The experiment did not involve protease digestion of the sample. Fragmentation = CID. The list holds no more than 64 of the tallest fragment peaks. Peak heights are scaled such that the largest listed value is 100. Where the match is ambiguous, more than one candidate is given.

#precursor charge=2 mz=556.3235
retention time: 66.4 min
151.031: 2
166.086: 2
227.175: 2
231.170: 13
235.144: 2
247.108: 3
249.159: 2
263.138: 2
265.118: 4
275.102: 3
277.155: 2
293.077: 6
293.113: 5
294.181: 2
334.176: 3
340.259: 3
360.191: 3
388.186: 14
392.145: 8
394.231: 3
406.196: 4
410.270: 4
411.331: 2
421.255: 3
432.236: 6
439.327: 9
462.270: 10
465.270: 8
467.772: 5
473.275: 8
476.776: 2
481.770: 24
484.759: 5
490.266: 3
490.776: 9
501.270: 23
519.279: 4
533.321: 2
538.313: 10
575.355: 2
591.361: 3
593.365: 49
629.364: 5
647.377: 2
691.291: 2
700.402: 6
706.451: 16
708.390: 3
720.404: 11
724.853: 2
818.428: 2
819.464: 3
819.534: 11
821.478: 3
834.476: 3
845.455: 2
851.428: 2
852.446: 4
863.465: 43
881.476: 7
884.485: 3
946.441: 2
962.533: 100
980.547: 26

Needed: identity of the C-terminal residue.
Leucine or isoleucine (L/I).

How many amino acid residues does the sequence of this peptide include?
9 residues long.

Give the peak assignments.
231.170 = y2; 394.231 = y3; 465.270 = y4; 593.365 = y5; 706.451 = y6; 819.534 = y7; 410.270 = y7^2; 293.113 = b2; 406.196 = b3; 519.279 = b4; 647.377 = b5; 881.476 = b7; 980.547 = b8; 490.776 = b8^2; 275.102 = b2-18; 388.186 = b3-18; 501.270 = b4-18; 629.364 = b5-18; 700.402 = b6-18; 863.465 = b7-18; 432.236 = b7-18^2; 962.533 = b8-18; 481.770 = b8-18^2; 265.118 = a2; 227.175 = int LL; 235.144 = int YV-28; 249.159 = int YL-28; 263.138 = int YV; 277.155 = int YL; 334.176 = int AYV; 462.270 = int KAYV

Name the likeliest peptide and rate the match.
1. EYLLKAYVL (0.99)